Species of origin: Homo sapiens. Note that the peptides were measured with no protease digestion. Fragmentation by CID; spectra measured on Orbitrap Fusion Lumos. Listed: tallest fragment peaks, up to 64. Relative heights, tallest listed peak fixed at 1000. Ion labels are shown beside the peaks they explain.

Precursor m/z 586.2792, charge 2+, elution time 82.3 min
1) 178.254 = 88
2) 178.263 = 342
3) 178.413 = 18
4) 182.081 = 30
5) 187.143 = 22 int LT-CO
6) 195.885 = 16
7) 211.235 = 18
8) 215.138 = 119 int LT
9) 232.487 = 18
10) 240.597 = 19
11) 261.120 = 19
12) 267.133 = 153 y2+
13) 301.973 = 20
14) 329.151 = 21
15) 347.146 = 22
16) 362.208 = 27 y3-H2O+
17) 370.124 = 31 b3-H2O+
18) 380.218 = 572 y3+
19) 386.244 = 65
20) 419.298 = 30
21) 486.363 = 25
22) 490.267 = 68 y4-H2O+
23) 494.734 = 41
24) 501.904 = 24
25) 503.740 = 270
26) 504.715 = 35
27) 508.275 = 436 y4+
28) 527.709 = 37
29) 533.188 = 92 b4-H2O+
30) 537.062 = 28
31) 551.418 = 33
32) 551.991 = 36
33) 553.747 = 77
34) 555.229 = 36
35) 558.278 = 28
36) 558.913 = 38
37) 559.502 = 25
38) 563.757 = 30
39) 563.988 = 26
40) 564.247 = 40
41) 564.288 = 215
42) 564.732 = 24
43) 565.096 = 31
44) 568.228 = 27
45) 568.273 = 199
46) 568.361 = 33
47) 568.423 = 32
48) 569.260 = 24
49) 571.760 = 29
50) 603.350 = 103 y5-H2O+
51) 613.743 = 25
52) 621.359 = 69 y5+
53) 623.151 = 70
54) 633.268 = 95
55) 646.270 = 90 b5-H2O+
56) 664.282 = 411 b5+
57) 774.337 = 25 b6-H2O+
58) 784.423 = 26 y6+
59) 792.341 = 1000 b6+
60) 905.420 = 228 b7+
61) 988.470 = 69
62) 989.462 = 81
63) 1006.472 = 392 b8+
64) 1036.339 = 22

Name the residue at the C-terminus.
Phenylalanine, written F.

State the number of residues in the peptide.
9 residues in total.

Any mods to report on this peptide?
Negative.

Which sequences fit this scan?
EEEYLQLTF
Conf.: 99%

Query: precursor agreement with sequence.
-0.5 ppm, based on a calculated m/z of 586.2795.

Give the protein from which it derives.
WD repeat-containing protein 36 (WDR36, Q8NI36), residues 136 to 144.

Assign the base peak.
Ion b6+ is the peak at m/z 792.341: the first 6 residues (EEEYLQ), charge 1+.